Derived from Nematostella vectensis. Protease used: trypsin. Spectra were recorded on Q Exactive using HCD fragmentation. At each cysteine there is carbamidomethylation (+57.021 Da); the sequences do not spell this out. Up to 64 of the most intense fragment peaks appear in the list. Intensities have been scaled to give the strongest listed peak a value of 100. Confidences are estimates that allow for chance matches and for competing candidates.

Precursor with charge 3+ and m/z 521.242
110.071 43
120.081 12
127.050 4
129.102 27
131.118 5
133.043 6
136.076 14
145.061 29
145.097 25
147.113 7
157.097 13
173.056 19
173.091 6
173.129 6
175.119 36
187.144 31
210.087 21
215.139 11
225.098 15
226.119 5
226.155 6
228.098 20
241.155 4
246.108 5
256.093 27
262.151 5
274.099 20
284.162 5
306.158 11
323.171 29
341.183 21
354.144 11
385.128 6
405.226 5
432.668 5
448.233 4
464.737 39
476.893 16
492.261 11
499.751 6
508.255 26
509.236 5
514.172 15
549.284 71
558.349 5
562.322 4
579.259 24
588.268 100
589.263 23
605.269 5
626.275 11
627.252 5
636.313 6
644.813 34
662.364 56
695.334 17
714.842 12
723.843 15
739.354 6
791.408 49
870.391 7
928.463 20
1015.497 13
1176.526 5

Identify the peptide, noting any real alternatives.
N(+0.98)GTICSHELGSVMR
Certainty: very strong, 99%

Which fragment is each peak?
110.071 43 H immonium
120.081 12 none
127.050 4 none
129.102 27 none
131.118 5 none
133.043 6 C(cam) immonium
136.076 14 none
145.061 29 a2
145.097 25 none
147.113 7 none
157.097 13 none
173.056 19 b2
173.091 6 none
173.129 6 none
175.119 36 y1
187.144 31 internal-TI-CO
210.087 21 none
215.139 11 internal-TI
225.098 15 internal-SH
226.119 5 none
226.155 6 none
228.098 20 none
241.155 4 none
246.108 5 a3
256.093 27 b3-H2O
262.151 5 none
274.099 20 b3
284.162 5 none
306.158 11 y2
323.171 29 y6-NH3^2
341.183 21 none
354.144 11 internal-SHE
385.128 6 internal-CSH
405.226 5 y3
432.668 5 none
448.233 4 none
464.737 39 y8^2
476.893 16 none
492.261 11 y4
499.751 6 none
508.255 26 y9^2
509.236 5 none
514.172 15 internal-CSHE
549.284 71 y5
558.349 5 none
562.322 4 none
579.259 24 b11^2
588.268 100 y10^2
589.263 23 none
605.269 5 none
626.275 11 none
627.252 5 none
636.313 6 none
644.813 34 y11^2
662.364 56 y6
695.334 17 y12^2
714.842 12 y13-H2O^2
723.843 15 y13^2
739.354 6 none
791.408 49 y7
870.391 7 none
928.463 20 y8
1015.497 13 y9
1176.526 5 none

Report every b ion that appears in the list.
b2, b3 and b11.